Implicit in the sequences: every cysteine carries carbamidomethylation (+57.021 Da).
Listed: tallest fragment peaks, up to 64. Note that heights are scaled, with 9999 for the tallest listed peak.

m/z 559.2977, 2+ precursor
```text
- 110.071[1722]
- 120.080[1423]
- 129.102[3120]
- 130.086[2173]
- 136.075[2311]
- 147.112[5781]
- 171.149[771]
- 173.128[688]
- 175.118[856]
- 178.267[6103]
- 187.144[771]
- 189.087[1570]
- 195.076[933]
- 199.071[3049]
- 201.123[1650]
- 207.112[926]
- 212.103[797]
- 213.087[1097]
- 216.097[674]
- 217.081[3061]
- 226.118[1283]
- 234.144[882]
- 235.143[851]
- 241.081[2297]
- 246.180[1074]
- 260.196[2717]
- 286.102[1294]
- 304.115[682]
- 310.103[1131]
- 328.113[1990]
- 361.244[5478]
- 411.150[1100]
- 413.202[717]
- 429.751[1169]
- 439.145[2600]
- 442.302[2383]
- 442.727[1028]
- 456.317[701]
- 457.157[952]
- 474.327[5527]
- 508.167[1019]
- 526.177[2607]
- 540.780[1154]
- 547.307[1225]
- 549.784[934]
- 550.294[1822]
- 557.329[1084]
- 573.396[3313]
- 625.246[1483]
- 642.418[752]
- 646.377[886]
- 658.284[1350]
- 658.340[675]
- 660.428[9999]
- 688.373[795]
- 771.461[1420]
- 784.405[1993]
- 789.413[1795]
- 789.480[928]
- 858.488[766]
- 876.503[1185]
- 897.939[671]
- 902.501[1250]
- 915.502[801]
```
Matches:
#1 QSLTMDPVVK | secure
Elemental formula: C48H84N12O16S; Precursor error: -3.6 ppm; Matched intensity: 23%; Bonds covered: 7 of 9; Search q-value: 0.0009; From protein: Heat shock 70 kDa protein 4 (HSPA4, A0A2I3MR44); Position in protein: 755-764; Observed mass: 1116.581 Da; Order not shown by the fragments: Q1-S2, P7-V8
Assigned peaks:
y1-H2O+ 129.102
y1-NH3+ 130.086
y1+ 147.112
b2-NH3+ 199.071
b2+ 216.097
y2+ 246.180
b4-NH3+ 413.202
y4+ 442.302
p-H2O++ 550.294
y5+ 557.329
b6-H2O+ 658.284
y6+ 688.373
y7+ 789.413
y8+ 902.501

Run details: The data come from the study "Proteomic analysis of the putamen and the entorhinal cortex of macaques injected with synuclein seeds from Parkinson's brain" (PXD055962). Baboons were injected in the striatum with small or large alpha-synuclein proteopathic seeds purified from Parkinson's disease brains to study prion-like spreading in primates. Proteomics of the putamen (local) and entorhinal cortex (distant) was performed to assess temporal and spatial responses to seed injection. Sample conditions: organism: Papio (baboon). Enzyme: trypsin. Acquisition details: instrument Orbitrap Fusion Lumos, fragmentation HCD.